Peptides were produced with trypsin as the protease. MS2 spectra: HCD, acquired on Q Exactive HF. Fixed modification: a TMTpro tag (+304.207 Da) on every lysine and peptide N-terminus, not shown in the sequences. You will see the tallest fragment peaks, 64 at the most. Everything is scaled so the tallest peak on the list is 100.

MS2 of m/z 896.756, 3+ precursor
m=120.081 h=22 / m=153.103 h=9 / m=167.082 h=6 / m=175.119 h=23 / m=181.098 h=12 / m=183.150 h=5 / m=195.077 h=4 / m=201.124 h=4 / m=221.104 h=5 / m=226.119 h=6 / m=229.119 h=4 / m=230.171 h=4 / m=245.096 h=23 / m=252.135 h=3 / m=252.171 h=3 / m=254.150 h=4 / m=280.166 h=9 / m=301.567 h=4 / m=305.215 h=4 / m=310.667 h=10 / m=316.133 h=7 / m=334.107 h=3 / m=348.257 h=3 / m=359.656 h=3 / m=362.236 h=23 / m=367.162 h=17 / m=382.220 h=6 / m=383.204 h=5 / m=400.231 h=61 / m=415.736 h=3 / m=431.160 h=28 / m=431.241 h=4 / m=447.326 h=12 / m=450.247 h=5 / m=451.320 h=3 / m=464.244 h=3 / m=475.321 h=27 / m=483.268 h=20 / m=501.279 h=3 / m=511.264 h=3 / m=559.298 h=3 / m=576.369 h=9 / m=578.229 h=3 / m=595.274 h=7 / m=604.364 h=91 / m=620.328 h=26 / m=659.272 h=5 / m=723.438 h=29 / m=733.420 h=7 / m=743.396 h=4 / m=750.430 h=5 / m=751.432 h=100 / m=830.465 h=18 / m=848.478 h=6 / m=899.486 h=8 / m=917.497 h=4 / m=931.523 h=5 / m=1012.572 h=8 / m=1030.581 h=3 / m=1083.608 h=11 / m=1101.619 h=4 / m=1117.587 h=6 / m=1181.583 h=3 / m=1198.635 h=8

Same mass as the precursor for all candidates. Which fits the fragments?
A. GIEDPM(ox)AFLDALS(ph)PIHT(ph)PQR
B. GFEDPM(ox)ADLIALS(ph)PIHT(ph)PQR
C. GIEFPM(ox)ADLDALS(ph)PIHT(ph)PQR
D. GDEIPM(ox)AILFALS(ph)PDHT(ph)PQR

Select C (GIEFPM(ox)ADLDALS(ph)PIHT(ph)PQR). Matches among the b and y ions: 7 for A, 4 for B, 9 for C and 4 for D.

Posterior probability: 99%
Ion assignments: 175.119 -> y_1, 400.231 -> y_3, 359.656 -> y_5(2+), 362.236 -> b_1, 475.321 -> b_2, 604.364 -> b_3, 751.432 -> b_4, 848.478 -> b_5, 1181.583 -> b_8, 382.220 -> y_3-18, 383.204 -> y_3-17, 483.268 -> y_4-98, 620.328 -> y_5-98, 310.667 -> y_5-98(2+), 415.736 -> y_7-98(2+), 733.420 -> b_4-18, 931.523 -> b_6-64, 1117.587 -> b_8-64, 447.326 -> a_2, 576.369 -> a_3, 723.438 -> a_4, 201.124 -> int DL-28, 226.119 -> int PQ, 229.119 -> int DL, 245.096 -> int PM(ox), 316.133 -> int PM(ox)A, 334.107 -> int M(ox)AD, 431.160 -> int PM(ox)AD, 659.272 -> int PM(ox)ADLD, 120.081 -> imm F, 305.215 -> cleaved tag